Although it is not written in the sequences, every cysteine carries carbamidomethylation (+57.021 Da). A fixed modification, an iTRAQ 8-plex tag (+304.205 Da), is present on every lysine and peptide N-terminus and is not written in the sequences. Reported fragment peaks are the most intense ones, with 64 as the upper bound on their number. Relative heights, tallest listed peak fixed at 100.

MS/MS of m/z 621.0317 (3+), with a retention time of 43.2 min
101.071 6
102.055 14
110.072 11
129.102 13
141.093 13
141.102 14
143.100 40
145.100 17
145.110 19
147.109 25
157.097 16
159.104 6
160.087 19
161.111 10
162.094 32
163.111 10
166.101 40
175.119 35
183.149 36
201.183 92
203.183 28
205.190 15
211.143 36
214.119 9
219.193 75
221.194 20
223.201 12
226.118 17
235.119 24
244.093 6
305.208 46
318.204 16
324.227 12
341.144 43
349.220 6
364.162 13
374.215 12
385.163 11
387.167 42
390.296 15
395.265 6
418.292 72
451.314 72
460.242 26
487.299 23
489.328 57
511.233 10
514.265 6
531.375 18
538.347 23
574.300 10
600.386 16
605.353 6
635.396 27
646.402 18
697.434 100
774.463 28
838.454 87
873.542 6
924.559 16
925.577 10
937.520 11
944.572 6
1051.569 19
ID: LAFSDVNLPLLAQR
Conf.: 0.99
Mods: only the fixed ones; Molecular formula: C78[13C]7H141N22[15N]O23; Theoretical neutral mass: 1860.0776 Da; Precursor mass error: -2.3 ppm; Share of listed intensity explained: 31%; Backbone bonds with an ion: 10 of 13; Protein match: ATP synthase gamma chain (atpG, B0JWV2); Stretches of unproven order: F3-D5, A12-Q13
Assigned peaks: immonium Q 101.071, y1+ 175.119, internal LPL 324.227, y6++ 349.220, y3+ 374.215, a1+ 390.296, internal PLLA 395.265, b1+ 418.292, y4+ 487.299, b2+ 489.328, y5+ 600.386, y6+ 697.434, b5+ 838.454, y8+ 924.559, b6+ 937.520, b7+ 1051.569

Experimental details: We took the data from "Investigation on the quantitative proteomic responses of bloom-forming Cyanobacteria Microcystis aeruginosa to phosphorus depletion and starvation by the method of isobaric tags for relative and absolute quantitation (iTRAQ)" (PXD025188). Sample source (organism): Microcystis aeruginosa. Conditions of this sample: strain: FACHB-905; material: cells; medium: BG-11 with varied phosphorus; time: 7 days; mixed conditions: phosphorus 5.4 mg/L (2 replicates), 0.054 mg/L (3 replicates), 0 mg/L (3 replicates); fraction: SCX fraction 7. Proteolysis was carried out with trypsin. Peptides were fragmented with HCD and the spectra were recorded on Q Exactive HF.